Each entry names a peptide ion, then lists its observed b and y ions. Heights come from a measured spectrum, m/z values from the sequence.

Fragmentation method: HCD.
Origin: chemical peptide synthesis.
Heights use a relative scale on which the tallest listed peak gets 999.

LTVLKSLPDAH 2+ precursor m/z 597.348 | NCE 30
"156.077","999" y1; "215.139","336" b2; "227.114","805" y2;
"314.207","326" b3; "342.141","51" y3; "384.206","133" y7²⁺;
"427.292","194" b4; "439.194","816" y4; "440.748","184" y8²⁺;
"490.282","367" y9²⁺; "540.806","336" y10²⁺; "552.278","184" y5;
"555.386","61" b5; "639.310","693" y6; "642.419","133" b6;
"755.503","133" b7; "767.405","591" y7; "880.489","367" y8;
"967.582","153" b9; "979.557","184" y9; "1038.619","112" b10;
"1080.605","20" y10

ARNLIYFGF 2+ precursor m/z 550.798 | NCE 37
"166.086","999" y1; "223.108","659" y2; "228.146","80" b2;
"342.188","130" b3; "370.176","80" y3; "455.272","400" b4;
"568.357","839" b5; "731.420","909" b6; "878.488","220" b7;
"935.510","240" b8

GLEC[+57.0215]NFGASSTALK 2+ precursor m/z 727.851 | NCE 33
"147.113","180" y1; "171.113","370" b2; "260.197","140" y2;
"300.155","120" b3; "331.234","130" y3; "432.282","110" y4;
"460.186","40" b4; "519.314","140" y5; "574.229","10" b5;
"578.277","40" y11²⁺; "606.346","350" y6; "677.383","200" y7;
"721.297","40" b6; "734.404","999" y8; "881.473","450" y9;
"995.516","290" y10; "1155.546","260" y11; "1284.589","80" y12

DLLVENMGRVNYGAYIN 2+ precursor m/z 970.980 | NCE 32
"133.061","290" y1; "229.118","999" b2; "246.145","400" y2;
"342.202","859" b3; "409.208","100" y3; "441.271","170" b4;
"621.319","70" b11²⁺; "702.851","100" b12²⁺; "731.361","90" b13²⁺;
"815.397","70" b7; "1028.519","210" b9; "1126.564","160" y10;
"1127.588","230" b10; "1241.631","190" b11; "1371.647","90" y12;
"1532.753","120" b14

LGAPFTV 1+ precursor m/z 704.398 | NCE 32
"118.086","30" y1; "171.113","100" b2; "219.134","250" y2;
"242.150","90" b3; "339.203","100" b4; "366.202","110" y3;
"463.255","999" y4; "486.271","110" b5; "534.292","130" y5;
"587.319","90" b6; "591.314","20" y6

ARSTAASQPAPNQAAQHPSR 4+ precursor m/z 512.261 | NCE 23
"279.653","60" b6²⁺; "323.169","70" b7²⁺; "359.204","40" y3;
"369.188","80" y10³⁺; "387.199","70" b8²⁺; "425.218","290" y12³⁺;
"435.725","60" b9²⁺; "471.244","30" b10²⁺; "487.262","60" b5;
"496.263","20" y4; "504.752","20" y9²⁺; "553.279","699" y10²⁺;
"558.299","210" b6; "588.797","60" y11²⁺; "637.323","999" y12²⁺;
"645.331","70" b7; "695.358","20" y6; "766.395","20" y7;
"773.390","210" b8

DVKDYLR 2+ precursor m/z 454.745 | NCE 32
"175.119","160" y1; "215.103","50" b2; "288.203","20" y2;
"343.198","20" b3; "347.698","350" y5²⁺; "397.232","180" y6²⁺;
"451.266","420" y3; "458.225","40" b4; "566.293","999" y4;
"621.288","10" b5; "694.388","759" y5

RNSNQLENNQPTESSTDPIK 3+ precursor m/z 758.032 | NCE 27
"147.113","30" y1; "271.151","10" b2; "300.646","50" b5²⁺;
"357.188","20" b6²⁺; "357.250","140" y3; "358.183","20" b3;
"421.709","40" b7²⁺; "478.731","20" b8²⁺; "489.243","20" y9²⁺;
"535.752","230" b9²⁺; "537.769","390" y10²⁺; "573.324","20" y5;
"599.782","490" b10²⁺; "600.285","470" b5; "601.799","20" y11²⁺;
"660.356","50" y6; "698.832","20" b12²⁺; "713.369","240" b6;
"747.388","150" y7; "842.411","290" b7; "876.431","100" y8;
"956.454","120" b8; "977.479","90" y9; "1070.497","90" b9;
"1074.531","999" y10; "1198.556","240" b10; "1202.590","30" y11;
"1316.633","20" y12; "1430.676","20" y13

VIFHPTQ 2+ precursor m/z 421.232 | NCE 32
"147.076","320" y1; "213.160","140" b2; "248.124","290" y2;
"345.177","999" y3; "482.236","110" y4; "497.287","40" b4;
"629.304","280" y5; "742.388","150" y6

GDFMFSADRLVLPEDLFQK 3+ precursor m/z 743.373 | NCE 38
"147.113","270" y1; "173.056","140" b2; "268.166","10" y4²⁺;
"275.171","390" y2; "320.124","999" b3; "422.240","529" y3;
"438.727","310" y7²⁺; "451.165","80" b4; "514.219","30" b9²⁺;
"535.324","300" y4; "598.233","30" b5; "620.295","30" b11²⁺;
"650.351","220" y5; "679.396","40" y11²⁺; "736.909","10" y12²⁺;
"772.428","50" y13²⁺; "779.393","170" y6; "815.944","110" y14²⁺;
"876.446","779" y7; "889.478","160" y15²⁺; "954.998","40" y16²⁺;
"989.530","170" y8; "1027.430","290" b9; "1088.599","20" y9;
"1140.514","190" b10; "1239.583","160" b11; "1352.667","40" b12